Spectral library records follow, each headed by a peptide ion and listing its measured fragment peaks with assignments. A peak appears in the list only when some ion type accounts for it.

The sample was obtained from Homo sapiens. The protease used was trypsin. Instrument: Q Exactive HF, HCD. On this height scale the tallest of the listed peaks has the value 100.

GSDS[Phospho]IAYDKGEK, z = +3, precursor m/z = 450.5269
117.067	30	a_2
129.103	87	y_1-H2O
130.087	25	y_1-NH3
136.076	46	Imm-Y
145.061	20	b_2
147.113	51	y_1
333.177	25	y_3
405.704	40	y_7++
431.521	14	y_11+++
461.274	15	y_4
496.757	37	y_9-H3PO4++
554.271	100	y_10-H3PO4++
576.301	39	y_5
739.363	44	y_6
810.401	55	y_7
Assignment confidence: firm

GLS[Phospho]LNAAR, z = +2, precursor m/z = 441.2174
143.119	72	a_2
171.113	14	b_2
175.120	19	y_1
240.135	25	b_3-H3PO4
246.157	9	y_2
307.176	40	y_6-H3PO4++
317.194	31	y_3
338.112	6	b_3
363.718	9	y_7-H3PO4++
392.228	42	prec-H3PO4++
414.211	12	y_4-NH3
431.238	100	y_4
544.322	28	y_5
613.344	63	y_6-H3PO4
711.321	17	y_6
Assignment confidence: firm

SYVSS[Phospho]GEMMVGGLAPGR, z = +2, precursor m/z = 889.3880
136.076	12	Imm-Y
175.120	12	y_1
223.109	37	a_2
232.141	9	y_2
251.104	71	b_2
329.194	88	y_3
350.172	27	b_3
400.232	53	y_4
570.337	20	y_6
622.300	7	y_13-H3PO4++
627.359	100	y_7
665.815	9	y_14-H3PO4++
726.428	60	y_8
790.268	7	b_7
857.470	28	y_9
988.511	43	y_10
1174.573	16	y_12
1243.599	11	y_13-H3PO4
1330.630	42	y_14-H3PO4
1341.568	9	y_13
1428.607	15	y_14
Assignment confidence: firm

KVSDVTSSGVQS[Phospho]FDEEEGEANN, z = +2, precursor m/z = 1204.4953
133.061	33	y_1
230.078	33	y_2-NH3
247.104	82	y_2
258.110	20	internal-GEA
301.116	25	y_3-NH3
318.142	43	y_3
504.206	28	y_5
529.300	35	b_5
612.337	19	b_6-H2O
630.347	49	b_6
633.249	33	y_6
717.380	30	b_7
762.293	26	y_7
804.411	35	b_8
861.433	25	b_9
960.503	100	b_10
1088.560	60	b_11
1304.648	22	b_13-H3PO4
1305.653	28	b_13-H3PO4 isotope
1887.771	20	b_17-NH3
Assignment confidence: firm